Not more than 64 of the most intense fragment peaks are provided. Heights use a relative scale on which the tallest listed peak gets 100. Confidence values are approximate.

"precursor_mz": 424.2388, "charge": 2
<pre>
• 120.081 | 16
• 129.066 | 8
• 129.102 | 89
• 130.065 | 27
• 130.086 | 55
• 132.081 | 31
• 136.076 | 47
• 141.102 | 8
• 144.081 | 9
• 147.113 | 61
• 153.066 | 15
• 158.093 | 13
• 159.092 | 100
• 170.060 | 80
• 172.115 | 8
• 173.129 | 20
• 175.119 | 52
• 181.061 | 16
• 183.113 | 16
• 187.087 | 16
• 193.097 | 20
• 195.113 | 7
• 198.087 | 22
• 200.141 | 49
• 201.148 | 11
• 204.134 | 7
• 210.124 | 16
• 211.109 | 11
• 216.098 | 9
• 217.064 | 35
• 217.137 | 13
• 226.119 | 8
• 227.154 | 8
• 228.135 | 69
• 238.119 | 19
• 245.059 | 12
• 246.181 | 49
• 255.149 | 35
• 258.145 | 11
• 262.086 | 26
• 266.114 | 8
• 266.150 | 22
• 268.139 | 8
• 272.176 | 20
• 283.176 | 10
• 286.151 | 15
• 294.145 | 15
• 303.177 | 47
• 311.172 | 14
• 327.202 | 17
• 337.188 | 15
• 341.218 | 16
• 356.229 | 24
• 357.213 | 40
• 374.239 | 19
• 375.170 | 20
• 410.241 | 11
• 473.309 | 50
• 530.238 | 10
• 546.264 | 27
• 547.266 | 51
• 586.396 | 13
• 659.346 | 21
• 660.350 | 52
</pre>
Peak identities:
129.10 → y1-H2O
130.09 → y1-NH3
147.11 → y1
198.09 → b2-CH4SO
245.06 → b2-NH3
246.18 → y2
262.09 → b2
311.17 → b3-CH4SO
327.20 → NIV internal
341.22 → IVQ internal
356.23 → y3-H2O
357.21 → y3-NH3
374.24 → y3
375.17 → b3
410.24 → b4-CH4SO
473.31 → y4
586.40 → y5
Interpretation: M[Oxidation]NIVQVK - secure
Molecular formula: C36H66N10O11S
Theoretical neutral mass: 846.4633 Da
Mass error: -0.3 ppm
Cleavages seen: 5 of 6
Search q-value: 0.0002
Taxon: Treponema denticola
Precursor neutral mass: 846.463 Da
Residues whose order the peaks leave open: M1-N2

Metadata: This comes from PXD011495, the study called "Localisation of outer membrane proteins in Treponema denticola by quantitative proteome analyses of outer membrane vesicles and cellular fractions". Sample origin: Treponema denticola ATCC 35405. Enzyme used for proteolysis: trypsin. Measured on Q Exactive.